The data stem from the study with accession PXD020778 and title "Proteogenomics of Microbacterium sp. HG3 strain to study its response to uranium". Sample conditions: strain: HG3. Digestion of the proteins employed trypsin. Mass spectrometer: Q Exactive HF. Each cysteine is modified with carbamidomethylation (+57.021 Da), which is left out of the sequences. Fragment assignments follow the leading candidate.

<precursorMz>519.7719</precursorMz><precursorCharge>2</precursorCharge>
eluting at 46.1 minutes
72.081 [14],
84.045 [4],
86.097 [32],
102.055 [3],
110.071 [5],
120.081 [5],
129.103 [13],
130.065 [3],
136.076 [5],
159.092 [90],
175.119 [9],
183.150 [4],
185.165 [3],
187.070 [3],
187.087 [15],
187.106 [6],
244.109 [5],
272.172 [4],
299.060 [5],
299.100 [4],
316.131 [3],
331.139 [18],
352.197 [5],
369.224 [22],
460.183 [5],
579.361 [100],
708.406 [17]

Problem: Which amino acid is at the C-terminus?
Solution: Arginine, symbol R.

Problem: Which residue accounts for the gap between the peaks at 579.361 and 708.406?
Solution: They sit 129.045 apart, and that matches glutamate (E) (residue mass 129.043).

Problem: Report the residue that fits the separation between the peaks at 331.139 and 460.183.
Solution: The gap equals 129.044 and corresponds to glutamate (E), which has a residue mass of 129.043.

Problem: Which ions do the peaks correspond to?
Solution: 175.12 y1 +R, 272.17 y2 +P, 369.22 y3 +P, 579.36 y5 +PL, 708.41 y6 +E, 331.14 b3 +SGW, 460.18 b4 +E, 352.20 y3-NH3, 244.11 int GW, 316.13 int WE, 84.05 imm E-H2O, 86.10 imm L/I, 102.06 imm E, 159.09 imm W

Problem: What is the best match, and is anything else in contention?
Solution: SGWEPLPPR
Confidence: very strong, 99%
Close rivals: none

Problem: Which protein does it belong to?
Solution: Dihydroxy-acid dehydratase (ilvD, A0ACD4B1S8, Microbacterium maritypicum), residues 541 to 549.

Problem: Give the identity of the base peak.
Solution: m/z 579.361 is due to y5, that is, the last 5 residues (PLPPR), charge 1+.